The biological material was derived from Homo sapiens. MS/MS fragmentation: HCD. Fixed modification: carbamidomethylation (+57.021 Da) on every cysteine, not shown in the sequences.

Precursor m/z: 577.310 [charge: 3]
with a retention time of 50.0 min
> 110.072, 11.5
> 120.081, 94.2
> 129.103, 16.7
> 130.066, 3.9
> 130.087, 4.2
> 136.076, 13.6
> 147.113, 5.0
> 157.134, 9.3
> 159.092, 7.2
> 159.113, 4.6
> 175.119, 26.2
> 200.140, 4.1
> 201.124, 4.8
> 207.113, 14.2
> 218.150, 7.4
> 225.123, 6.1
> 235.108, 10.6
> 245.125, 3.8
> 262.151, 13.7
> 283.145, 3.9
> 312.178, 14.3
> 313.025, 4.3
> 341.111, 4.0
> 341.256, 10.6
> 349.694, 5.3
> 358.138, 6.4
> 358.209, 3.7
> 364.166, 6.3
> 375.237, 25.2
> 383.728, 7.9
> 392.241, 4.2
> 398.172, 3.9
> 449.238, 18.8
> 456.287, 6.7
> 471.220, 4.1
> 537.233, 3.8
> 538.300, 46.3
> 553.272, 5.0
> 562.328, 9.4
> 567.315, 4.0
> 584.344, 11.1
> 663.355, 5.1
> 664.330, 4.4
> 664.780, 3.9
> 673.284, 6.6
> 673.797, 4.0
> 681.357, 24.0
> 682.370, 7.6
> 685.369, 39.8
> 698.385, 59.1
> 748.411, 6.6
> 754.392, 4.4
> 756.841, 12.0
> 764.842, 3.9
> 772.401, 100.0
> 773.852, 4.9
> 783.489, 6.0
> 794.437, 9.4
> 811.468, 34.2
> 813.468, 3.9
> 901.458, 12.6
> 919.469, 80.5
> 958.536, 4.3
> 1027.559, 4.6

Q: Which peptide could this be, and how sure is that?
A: KLVDQNIFSFYLSR
Probability: 0.90
Alternative assignments: none close

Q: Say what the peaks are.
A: 175.119: y(1), 262.151: y(2), 375.237: y(3), 538.300: y(4), 685.369: y(5), 772.401: y(6), 919.469: y(7), 341.256: b(3), 456.287: b(4), 584.344: b(5), 698.385: b(6), 349.694: b(6)^2, 811.468: b(7), 958.536: b(8), 245.125: y(2)-17, 358.209: y(3)-17, 754.392: y(6)-18, 901.458: y(7)-18, 567.315: b(5)-17, 681.357: b(6)-17, 794.437: b(7)-17, 1027.559: b(9)-18, 201.124: internal-LS, 207.113: internal-FS-28, 235.108: internal-FS, 358.138: internal-DQN, 398.172: internal-SFY, 471.220: internal-DQNI, 120.081: immonium F, 136.076: immonium Y

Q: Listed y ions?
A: y1, y2, y3, y4, y5, y6 and y7.

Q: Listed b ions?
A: b3, b4, b5, b6, b7 and b8.

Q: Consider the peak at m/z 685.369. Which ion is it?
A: m/z 685.369 is due to y(5), that is, the last 5 residues (FYLSR), charge 1+.

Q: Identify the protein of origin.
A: Cathepsin D (CTSD, P07339), residues 222 to 235.